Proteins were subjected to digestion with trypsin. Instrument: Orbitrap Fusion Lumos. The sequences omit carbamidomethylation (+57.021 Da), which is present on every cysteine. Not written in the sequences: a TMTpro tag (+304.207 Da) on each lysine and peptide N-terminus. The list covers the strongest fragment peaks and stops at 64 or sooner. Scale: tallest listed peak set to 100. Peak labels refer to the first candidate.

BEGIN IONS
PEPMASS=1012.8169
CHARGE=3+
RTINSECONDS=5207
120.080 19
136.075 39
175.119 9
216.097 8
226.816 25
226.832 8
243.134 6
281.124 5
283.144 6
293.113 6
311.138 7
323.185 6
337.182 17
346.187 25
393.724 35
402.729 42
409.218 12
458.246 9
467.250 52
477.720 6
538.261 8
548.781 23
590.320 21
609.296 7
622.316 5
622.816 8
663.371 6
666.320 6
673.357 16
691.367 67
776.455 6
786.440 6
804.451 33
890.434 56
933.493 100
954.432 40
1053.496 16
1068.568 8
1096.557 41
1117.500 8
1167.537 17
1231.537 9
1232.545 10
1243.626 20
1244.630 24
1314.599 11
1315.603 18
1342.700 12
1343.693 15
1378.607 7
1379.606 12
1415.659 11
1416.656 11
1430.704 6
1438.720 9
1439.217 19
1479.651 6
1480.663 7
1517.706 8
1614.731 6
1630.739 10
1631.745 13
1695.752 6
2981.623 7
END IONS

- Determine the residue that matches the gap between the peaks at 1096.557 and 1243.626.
  Measured gap 147.069 versus residue mass 147.068: a match to phenylalanine (F).

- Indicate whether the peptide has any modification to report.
  Yes, the peptide has oxidation on M19.

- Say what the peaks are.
  175.119,y1+ +R
409.218,y3+ +AY
538.261,y4+ +E
609.296,y5+ +A
954.432,y8+ +PTM(ox)
477.720,y8++
1117.500,y9+ +Y
1231.537,y10+ +N
1378.607,y11+ +F
1479.651,y12+ +T
590.320,b4+
691.367,b5+ +T
804.451,b6+ +I
933.493,b7+ +E
1096.557,b8+ +Y
1243.626,b9+ +F
1342.700,b10+ +V
890.434,y8-CH4SO+
1053.496,y9-CH4SO+
1167.537,y10-CH4SO+
1314.599,y11-CH4SO+
1415.659,y12-CH4SO+
1630.739,y14-CH4SO+
673.357,b5-H2O+
786.440,b6-H2O+
1438.720,b11-H2O+
663.371,a5+
776.455,a6+
1068.568,a8+
216.097,internal-NT
243.134,internal-IE
283.144,internal-YF-CO
293.113,internal-EY
311.138,internal-YF
120.080,imm. F
136.075,imm. Y
1232.545,y10+ isotope
1244.630,b9+ isotope
1343.693,b10+ isotope
1416.656,y12-CH4SO+ isotope
1480.663,y12+ isotope
1631.745,y14-CH4SO+ isotope

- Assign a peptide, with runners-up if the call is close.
  GGGNTIEYFVNTTFNYPTM(ox)AEAYR 0.99

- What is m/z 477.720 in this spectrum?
  The m/z 477.720 peak is y8++, meaning the last 8 residues (PTMAEAYR), charge 2+.

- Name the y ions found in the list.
  y1, y3, y4, y5, y8, y9, y10, y11 and y12.

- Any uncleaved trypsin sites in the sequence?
  No missed sites.